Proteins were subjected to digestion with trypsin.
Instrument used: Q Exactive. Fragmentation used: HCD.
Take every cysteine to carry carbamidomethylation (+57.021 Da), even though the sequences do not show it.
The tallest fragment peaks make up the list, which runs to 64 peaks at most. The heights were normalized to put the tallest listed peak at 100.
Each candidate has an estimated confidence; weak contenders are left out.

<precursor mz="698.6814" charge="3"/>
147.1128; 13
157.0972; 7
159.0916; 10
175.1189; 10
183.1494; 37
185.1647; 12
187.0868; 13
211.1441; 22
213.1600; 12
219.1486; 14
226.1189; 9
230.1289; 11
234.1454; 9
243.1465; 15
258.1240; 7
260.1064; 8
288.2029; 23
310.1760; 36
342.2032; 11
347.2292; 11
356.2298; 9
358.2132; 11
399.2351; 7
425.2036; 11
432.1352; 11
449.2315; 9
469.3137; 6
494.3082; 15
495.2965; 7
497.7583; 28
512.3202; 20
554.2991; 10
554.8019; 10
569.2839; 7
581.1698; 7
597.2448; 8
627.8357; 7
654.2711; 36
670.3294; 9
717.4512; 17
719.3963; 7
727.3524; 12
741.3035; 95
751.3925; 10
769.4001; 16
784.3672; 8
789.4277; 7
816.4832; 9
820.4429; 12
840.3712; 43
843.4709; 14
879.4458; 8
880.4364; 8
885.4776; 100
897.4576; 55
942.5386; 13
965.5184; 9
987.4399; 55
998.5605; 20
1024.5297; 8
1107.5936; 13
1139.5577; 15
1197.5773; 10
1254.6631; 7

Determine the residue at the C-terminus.
The residue is lysine (K).

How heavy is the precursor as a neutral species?
2093.022 Da. Working: subtract the proton mass 1.00728 from the m/z, then multiply by 3.

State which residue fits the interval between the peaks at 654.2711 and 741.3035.
They sit 87.0324 apart, and that matches serine (S) (residue mass 87.0320).

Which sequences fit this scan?
GINFHTVQPLFVSGGDDYK
ID confidence: 0.99

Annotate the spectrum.
- 147.11: y1
- 183.15: int. PL-CO
- 211.14: int. PL
- 226.12: int. QP
- 310.18: y2
- 358.21: int. PLF
- 425.20: y3
- 449.23: b8²⁺
- 497.76: b9²⁺
- 554.30: b10²⁺
- 554.80: b10²⁺+i
- 569.28: b5
- 597.24: y5
- 627.84: b11²⁺
- 654.27: y6
- 670.33: b6
- 741.30: y7
- 751.39: b7-H2O
- 769.40: b7
- 840.37: y8
- 879.45: b8-H2O
- 880.44: b8-NH3
- 897.46: b8
- 987.44: y9
- 1107.59: b10
- 1197.58: y11
- 1254.66: b11